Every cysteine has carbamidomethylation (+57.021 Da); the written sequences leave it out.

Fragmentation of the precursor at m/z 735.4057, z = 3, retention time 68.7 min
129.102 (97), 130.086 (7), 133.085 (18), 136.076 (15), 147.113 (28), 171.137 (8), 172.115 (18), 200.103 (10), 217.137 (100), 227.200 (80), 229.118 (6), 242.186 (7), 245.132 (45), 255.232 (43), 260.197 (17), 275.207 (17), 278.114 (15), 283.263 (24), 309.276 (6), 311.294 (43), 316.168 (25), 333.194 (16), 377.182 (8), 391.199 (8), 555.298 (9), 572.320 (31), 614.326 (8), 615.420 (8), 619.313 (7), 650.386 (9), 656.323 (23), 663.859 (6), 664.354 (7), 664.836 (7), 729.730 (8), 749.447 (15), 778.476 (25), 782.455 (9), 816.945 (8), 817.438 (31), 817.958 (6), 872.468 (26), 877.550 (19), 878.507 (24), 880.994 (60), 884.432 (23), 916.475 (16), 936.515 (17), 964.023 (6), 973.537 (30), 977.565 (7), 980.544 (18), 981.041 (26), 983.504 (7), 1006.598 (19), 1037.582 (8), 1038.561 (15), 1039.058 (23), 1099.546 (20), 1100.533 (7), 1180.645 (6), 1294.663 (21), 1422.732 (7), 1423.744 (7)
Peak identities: no assignments
Candidate: no peptide assigned

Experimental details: The sample material stems from Homo sapiens. Precursor fragmentation: HCD.